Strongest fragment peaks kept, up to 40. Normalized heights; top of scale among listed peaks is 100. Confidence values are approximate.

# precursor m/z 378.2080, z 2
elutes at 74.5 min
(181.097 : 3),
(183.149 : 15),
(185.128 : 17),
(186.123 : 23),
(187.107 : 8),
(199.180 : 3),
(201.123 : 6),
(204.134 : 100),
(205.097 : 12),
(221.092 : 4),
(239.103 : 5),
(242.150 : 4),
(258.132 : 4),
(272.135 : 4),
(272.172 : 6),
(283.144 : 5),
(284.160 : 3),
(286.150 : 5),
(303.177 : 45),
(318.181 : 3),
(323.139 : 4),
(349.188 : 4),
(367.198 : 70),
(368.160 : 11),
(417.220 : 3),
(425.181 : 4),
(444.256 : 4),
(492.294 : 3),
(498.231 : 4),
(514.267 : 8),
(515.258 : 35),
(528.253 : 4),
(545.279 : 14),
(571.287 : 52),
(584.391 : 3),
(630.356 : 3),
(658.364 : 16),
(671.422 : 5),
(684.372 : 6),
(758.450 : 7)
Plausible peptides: {"ALGFYGK": "99%"}
Mods: none; Calculated monoisotopic mass: 754.4014 Da; Precursor mass error: +0.1 ppm; Explained intensity: 62%; Backbone bonds with an ion: 5 of 6; Organism: Chlorobaculum tepidum; Observed mass: 754.401 Da; Stretches of unproven order: G6-K7
Peak identities:
- 185.128: b2
- 186.123: y2-H2O
- 187.107: y2-NH3
- 204.134: y2
- 205.097: int. GF
- 221.092: int. YG
- 242.150: b3
- 286.150: y5^2
- 318.181: int. LGF
- 349.188: y3-H2O
- 367.198: y3
- 368.160: int. GFY
- 425.181: int. GFYG
- 514.267: y4
- 571.287: y5
- 684.372: y6

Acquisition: In terms of species, the sample is from Chlorobaculum tepidum TLS. For digestion, trypsin was used. The fragmentation method was HCD.